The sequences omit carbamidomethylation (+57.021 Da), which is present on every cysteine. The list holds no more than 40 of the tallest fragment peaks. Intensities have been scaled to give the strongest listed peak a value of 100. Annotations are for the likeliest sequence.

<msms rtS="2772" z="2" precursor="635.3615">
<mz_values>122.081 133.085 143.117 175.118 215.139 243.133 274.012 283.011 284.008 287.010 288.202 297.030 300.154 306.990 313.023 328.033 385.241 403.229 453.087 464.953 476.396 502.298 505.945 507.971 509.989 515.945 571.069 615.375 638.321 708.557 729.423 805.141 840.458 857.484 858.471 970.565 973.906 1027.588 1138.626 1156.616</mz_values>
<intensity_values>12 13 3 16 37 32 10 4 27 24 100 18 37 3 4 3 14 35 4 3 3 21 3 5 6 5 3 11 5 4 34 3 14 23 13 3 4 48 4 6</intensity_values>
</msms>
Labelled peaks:
- y1 +R, 175.118
- y2 +L, 288.202
- y3 +N(+0.98), 403.229
- y4 +V, 502.298
- y5 +L, 615.375
- y6 +N, 729.423
- y7 +Q, 857.484
- y8 +L, 970.565
- y9 +G, 1027.588
- b2 +IE, 243.133
- b3 +G, 300.154
- y7-NH3, 840.458
- y10-H2O, 1138.626
- a2, 215.139
Ranked matches:
1. IEGLQNLVN(+0.98)LR (confident)
Calculated mass: 1268.7089 Da; Mass error: -0.3 ppm; Intensity explained: 67%; Bonds covered: 9 of 10; Observed mass: 1268.708 Da; Residues whose order the peaks leave open: I1-E2

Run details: This sample is of Homo sapiens origin. Proteolytic enzyme: trypsin. Fragmentation method: HCD.